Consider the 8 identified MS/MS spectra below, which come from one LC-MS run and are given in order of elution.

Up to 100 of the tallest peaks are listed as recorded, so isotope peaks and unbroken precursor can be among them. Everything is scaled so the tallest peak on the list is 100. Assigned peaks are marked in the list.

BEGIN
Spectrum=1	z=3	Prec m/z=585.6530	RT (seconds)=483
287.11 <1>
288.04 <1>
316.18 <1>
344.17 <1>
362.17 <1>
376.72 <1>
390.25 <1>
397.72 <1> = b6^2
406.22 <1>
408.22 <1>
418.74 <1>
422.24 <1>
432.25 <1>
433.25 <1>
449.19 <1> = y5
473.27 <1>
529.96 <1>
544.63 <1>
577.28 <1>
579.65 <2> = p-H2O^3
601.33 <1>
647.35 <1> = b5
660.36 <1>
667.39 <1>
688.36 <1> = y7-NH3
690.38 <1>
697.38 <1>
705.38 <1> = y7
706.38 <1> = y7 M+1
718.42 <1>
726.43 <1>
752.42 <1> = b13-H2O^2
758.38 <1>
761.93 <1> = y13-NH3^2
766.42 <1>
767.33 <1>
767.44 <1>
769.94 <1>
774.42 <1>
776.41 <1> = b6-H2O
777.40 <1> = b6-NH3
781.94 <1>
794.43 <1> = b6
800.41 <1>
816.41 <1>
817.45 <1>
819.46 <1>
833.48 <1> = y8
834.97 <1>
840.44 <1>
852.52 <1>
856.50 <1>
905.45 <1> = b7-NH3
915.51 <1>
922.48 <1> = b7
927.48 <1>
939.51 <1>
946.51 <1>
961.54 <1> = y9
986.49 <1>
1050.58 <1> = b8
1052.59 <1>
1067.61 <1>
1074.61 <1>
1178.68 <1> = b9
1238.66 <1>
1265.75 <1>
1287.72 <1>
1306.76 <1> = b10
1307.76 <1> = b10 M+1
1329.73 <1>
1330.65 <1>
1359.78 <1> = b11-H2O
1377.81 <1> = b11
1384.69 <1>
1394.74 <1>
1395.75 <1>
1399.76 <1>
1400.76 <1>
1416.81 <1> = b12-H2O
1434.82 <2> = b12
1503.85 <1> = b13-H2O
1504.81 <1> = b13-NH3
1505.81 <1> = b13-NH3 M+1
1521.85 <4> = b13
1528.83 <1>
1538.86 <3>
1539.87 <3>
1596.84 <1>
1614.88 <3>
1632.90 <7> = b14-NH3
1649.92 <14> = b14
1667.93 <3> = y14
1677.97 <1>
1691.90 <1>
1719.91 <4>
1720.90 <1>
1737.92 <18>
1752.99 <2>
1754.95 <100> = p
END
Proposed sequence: SQFRKFQKKKAGSQS
Probability correct: 0.90
Cleavages seen: 11 of 14; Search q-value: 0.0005

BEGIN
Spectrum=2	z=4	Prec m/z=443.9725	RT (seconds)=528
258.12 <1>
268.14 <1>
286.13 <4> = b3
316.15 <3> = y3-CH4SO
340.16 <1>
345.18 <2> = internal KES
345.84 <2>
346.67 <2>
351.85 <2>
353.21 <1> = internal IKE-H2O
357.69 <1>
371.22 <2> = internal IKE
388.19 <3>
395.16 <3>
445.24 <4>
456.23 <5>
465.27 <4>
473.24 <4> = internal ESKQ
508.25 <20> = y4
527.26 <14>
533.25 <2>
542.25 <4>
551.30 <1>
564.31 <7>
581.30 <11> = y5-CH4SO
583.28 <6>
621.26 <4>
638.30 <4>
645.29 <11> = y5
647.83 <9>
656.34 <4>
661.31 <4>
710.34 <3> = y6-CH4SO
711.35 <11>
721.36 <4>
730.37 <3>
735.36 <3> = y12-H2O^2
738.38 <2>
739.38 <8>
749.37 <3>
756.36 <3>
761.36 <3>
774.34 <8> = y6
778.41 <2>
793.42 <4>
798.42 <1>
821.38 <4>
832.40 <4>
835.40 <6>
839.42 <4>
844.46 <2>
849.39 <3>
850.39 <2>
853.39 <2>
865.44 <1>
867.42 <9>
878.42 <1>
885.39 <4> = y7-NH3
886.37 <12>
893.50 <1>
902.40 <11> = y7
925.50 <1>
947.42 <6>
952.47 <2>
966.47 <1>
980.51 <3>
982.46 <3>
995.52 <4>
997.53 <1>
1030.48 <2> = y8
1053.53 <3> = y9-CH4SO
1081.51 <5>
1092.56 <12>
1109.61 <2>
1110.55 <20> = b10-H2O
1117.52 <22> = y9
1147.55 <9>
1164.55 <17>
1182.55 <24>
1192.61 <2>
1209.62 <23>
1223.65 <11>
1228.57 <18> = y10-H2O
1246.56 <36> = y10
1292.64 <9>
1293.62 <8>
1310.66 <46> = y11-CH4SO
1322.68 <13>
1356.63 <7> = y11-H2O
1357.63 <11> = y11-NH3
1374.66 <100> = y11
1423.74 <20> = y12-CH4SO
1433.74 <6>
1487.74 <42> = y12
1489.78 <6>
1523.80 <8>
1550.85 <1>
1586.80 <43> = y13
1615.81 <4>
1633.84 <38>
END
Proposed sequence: GEVIKESKQEHKDVM(+15.99)
Probability correct: 0.99
Cleavages seen: 10 of 14; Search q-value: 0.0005

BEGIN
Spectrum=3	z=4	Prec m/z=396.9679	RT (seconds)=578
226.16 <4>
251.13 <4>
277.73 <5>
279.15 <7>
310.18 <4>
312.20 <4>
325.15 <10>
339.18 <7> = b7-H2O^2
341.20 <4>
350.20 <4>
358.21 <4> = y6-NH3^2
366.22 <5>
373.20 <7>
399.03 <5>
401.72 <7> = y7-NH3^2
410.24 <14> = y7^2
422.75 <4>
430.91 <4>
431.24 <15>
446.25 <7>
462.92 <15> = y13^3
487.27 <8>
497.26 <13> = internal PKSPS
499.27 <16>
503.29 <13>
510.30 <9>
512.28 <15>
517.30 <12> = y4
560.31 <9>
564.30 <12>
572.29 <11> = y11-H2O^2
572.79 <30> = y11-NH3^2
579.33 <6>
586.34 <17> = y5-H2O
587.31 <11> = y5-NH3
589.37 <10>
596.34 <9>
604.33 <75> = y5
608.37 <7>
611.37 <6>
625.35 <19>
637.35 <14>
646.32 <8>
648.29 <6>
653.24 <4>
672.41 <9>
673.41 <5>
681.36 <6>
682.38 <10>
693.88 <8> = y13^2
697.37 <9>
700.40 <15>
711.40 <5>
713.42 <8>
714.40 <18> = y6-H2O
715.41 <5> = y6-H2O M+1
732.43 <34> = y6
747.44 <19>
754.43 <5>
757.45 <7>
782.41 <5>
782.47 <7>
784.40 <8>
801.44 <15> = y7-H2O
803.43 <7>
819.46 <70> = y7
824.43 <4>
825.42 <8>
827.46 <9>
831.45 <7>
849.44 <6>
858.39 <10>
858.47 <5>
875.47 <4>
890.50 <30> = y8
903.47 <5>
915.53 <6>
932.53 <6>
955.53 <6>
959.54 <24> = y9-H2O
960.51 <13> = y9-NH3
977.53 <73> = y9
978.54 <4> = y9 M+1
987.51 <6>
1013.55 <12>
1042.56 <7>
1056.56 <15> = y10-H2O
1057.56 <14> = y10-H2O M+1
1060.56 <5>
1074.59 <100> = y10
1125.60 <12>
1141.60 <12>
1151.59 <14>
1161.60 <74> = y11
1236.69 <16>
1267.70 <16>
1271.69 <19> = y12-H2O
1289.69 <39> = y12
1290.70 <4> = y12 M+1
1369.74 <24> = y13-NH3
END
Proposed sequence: TPPKSPSASKSRLQT
Probability correct: 0.99
Cleavages seen: 10 of 14; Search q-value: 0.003

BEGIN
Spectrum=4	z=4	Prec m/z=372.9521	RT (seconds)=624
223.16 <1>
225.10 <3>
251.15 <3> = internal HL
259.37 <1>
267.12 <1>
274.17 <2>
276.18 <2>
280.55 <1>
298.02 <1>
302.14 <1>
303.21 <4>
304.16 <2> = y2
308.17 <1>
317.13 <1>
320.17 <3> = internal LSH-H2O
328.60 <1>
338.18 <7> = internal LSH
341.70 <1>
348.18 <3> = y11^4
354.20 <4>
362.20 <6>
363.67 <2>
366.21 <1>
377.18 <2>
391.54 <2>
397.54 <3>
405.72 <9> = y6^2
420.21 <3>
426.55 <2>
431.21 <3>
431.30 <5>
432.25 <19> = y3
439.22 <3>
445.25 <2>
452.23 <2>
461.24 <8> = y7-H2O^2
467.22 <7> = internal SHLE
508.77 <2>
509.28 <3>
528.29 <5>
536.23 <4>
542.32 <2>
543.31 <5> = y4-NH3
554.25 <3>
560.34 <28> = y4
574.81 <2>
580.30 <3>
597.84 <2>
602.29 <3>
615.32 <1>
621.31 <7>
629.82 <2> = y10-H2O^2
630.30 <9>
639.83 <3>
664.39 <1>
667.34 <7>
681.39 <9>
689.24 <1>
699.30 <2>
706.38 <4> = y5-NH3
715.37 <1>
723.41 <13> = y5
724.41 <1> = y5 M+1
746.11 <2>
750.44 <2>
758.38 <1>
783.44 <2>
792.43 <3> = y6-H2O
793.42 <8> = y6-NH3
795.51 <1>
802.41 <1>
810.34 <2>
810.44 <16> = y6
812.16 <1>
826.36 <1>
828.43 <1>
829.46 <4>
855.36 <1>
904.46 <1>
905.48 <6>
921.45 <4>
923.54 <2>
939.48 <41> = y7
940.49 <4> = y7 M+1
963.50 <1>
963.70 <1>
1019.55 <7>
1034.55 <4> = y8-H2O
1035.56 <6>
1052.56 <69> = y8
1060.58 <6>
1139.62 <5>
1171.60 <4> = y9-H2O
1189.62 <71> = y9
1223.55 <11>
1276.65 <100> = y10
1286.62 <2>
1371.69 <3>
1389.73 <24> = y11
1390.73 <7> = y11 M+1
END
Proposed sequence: VLSHLESYKKRE
Probability correct: 0.99
Cleavages seen: 10 of 11; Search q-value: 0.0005

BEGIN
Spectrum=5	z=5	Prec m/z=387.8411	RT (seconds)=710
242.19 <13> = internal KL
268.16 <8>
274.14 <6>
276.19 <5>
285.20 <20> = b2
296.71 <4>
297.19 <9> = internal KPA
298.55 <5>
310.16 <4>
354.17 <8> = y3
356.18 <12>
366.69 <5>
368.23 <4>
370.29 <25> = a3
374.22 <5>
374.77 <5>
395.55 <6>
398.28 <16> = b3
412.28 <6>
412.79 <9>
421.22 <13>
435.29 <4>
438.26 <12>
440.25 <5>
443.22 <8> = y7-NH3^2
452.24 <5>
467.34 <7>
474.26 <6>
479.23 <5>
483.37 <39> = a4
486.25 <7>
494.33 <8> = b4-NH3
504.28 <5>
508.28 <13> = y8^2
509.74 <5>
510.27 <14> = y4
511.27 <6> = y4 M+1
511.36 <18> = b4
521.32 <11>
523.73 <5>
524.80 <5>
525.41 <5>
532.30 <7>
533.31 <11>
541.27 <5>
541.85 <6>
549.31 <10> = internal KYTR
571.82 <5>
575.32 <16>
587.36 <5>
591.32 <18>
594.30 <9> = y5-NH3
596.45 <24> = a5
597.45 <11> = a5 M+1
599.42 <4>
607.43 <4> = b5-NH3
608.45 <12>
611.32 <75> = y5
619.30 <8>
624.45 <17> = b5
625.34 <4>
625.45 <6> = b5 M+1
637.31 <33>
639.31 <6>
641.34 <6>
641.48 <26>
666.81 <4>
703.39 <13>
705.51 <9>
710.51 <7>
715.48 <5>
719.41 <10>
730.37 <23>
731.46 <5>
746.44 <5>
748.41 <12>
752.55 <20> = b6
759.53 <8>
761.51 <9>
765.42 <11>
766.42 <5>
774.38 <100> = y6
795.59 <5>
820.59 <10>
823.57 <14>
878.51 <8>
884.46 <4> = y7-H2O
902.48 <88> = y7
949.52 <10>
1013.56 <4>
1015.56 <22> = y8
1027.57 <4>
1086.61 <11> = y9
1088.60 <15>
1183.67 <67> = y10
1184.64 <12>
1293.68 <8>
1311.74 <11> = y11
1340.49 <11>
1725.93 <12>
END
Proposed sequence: RKLILKPAIKYTRPTH
Probability correct: 0.99
Cleavages seen: 12 of 15; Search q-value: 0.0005

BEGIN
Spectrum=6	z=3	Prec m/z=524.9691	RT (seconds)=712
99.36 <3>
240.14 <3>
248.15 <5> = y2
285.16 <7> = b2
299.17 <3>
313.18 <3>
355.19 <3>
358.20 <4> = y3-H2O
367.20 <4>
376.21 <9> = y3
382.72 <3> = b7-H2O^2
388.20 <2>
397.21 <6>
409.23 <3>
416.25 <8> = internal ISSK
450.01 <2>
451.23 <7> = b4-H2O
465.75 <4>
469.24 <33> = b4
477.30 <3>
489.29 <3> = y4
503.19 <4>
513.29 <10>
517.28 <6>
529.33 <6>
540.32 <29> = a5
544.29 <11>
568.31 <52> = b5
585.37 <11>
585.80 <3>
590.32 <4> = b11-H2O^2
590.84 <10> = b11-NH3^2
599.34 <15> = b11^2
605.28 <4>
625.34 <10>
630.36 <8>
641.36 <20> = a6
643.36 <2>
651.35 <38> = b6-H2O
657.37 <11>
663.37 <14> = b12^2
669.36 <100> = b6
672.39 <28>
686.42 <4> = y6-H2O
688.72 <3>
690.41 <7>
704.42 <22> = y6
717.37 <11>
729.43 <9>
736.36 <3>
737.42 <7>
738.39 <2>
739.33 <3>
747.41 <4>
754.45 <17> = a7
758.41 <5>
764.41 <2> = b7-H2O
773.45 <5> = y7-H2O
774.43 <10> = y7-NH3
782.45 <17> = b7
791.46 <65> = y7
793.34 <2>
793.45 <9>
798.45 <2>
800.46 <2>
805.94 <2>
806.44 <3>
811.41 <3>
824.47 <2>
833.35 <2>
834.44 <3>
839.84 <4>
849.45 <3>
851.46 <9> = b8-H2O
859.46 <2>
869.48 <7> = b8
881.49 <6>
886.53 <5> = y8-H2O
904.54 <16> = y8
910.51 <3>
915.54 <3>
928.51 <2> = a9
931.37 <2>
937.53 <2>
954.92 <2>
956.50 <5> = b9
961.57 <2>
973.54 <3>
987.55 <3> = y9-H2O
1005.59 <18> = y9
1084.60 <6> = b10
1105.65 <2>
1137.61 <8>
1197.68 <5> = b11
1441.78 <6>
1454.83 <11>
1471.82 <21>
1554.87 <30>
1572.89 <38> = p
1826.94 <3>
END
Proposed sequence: RQPSVTISSKIQKT
Probability correct: 0.99
Cleavages seen: 10 of 13; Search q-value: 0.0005

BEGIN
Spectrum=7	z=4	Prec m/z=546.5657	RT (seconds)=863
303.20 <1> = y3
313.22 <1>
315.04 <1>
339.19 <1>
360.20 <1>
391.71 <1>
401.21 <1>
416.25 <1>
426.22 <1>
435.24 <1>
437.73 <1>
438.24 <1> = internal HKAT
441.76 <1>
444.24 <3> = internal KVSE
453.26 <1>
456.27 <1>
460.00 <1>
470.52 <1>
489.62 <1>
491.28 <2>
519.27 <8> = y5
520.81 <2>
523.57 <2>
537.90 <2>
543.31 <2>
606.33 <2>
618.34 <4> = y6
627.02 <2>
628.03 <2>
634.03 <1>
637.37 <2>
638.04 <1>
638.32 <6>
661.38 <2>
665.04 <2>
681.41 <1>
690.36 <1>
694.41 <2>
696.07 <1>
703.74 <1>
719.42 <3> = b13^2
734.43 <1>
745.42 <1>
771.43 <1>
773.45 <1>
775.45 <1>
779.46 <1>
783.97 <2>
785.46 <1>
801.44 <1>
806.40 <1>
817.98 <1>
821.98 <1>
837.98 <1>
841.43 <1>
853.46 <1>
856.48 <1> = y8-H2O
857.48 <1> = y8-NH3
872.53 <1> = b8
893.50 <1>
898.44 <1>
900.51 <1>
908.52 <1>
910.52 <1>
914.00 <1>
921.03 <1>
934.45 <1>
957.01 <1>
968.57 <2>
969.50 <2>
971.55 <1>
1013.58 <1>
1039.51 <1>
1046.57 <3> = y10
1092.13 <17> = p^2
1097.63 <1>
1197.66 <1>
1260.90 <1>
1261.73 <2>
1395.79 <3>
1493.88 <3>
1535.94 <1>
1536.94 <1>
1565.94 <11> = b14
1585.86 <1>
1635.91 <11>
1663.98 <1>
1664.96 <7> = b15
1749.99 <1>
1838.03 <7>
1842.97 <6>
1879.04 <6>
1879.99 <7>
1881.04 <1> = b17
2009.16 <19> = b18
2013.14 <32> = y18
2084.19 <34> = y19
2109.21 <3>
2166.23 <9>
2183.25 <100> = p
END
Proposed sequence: VAGLKKQFHKATQKVSEKVG
Probability correct: 0.90
Cleavages seen: 9 of 19; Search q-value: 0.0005

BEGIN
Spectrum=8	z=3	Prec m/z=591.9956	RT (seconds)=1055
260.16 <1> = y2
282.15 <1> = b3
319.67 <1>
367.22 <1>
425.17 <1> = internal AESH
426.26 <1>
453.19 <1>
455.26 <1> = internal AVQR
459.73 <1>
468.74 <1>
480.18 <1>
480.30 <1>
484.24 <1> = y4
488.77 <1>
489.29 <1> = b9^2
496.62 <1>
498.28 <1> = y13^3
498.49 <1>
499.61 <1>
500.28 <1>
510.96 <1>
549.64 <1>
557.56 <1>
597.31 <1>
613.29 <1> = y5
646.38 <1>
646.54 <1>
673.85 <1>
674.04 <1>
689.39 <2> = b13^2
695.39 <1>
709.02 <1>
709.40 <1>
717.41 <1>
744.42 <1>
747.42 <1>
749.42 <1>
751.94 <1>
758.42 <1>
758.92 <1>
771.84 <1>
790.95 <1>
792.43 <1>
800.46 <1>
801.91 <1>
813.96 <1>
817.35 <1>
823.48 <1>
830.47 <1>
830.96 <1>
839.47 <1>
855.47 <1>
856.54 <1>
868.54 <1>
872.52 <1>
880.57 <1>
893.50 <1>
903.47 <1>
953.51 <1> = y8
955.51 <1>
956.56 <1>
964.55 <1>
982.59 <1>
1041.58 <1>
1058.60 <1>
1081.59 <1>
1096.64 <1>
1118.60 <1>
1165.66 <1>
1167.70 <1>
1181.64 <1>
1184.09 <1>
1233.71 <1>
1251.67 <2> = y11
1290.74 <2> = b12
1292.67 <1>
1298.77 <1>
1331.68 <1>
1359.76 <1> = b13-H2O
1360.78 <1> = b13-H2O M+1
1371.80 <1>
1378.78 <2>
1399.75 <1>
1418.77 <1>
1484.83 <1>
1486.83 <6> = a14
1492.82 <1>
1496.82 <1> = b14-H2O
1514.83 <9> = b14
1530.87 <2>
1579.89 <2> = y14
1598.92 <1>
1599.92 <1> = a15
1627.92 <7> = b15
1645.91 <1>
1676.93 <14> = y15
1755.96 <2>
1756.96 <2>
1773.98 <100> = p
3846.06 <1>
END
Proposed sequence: PPSLKAVQRIAESHLQ
Probability correct: 0.90
Cleavages seen: 11 of 15; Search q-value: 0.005

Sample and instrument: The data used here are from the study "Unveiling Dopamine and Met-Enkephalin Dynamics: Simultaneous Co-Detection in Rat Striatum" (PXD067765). Taxonomy: Rattus norvegicus. The sample: material: striatal slice releasate; extract: C18 microbead capture. Measurement was carried out with no protease digestion. The data come from timsTOF Pro 2.